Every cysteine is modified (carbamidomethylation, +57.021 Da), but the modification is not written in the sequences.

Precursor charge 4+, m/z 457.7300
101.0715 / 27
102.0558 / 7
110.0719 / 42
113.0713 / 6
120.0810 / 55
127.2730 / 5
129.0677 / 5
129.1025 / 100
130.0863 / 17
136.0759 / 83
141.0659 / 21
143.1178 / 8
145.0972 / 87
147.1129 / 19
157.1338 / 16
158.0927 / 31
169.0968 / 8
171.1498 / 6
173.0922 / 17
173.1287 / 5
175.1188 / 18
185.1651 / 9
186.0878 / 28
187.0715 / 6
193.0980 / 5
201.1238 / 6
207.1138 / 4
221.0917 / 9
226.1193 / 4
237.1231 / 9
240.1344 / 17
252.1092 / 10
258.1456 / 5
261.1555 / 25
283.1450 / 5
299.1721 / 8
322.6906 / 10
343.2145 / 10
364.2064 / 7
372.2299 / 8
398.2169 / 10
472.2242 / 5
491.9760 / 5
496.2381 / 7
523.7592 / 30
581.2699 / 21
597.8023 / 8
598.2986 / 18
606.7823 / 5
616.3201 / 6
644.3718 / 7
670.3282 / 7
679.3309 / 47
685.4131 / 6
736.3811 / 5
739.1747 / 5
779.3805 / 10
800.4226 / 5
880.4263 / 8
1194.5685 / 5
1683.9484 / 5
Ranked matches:
1. TANAIYGEKTYAFHNK	high, 99%
PTMs: none | Chemical formula: C83H122N22O25 | Calculated mass: 1826.8951 Da | Share of listed intensity explained: 67% | Backbone bonds with an ion: 9 of 15 | Organism: Homo sapiens | Order taken from the database: T1-A2, N3-I5, G7-K9, A12-F13
Marked peaks:
- imm(E), 102.0558
- imm(H), 110.0719
- imm(F), 120.0810
- y(1)-H2O, 129.1025
- y(1)-NH3, 130.0863
- imm(Y), 136.0759
- a(2), 145.0972
- y(1), 147.1129
- AN-CO internal, 158.0927
- b(2), 173.0922
- AN internal, 186.0878
- GE internal, 187.0715
- YG-CO internal, 193.0980
- YG internal, 221.0917
- EK-H2O internal, 240.1344
- HN internal, 252.1092
- EK internal, 258.1456
- y(2), 261.1555
- NAI internal, 299.1721
- y(3), 398.2169
- y(10) 2+, 597.8023
- y(5), 616.3201
- y(11)-H2O 2+, 670.3282
- y(11) 2+, 679.3309
- y(6), 779.3805
- y(7), 880.4263

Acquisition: Sample species: Homo sapiens. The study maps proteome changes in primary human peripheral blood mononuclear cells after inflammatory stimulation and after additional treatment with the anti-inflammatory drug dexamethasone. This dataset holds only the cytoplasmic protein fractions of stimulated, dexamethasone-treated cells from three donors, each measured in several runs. Sample details: material: peripheral blood mononuclear cells; treatment: inflammatory stimulation plus dexamethasone; extract: cytoplasmic proteins. Digested with trypsin. Fragmentation = HCD.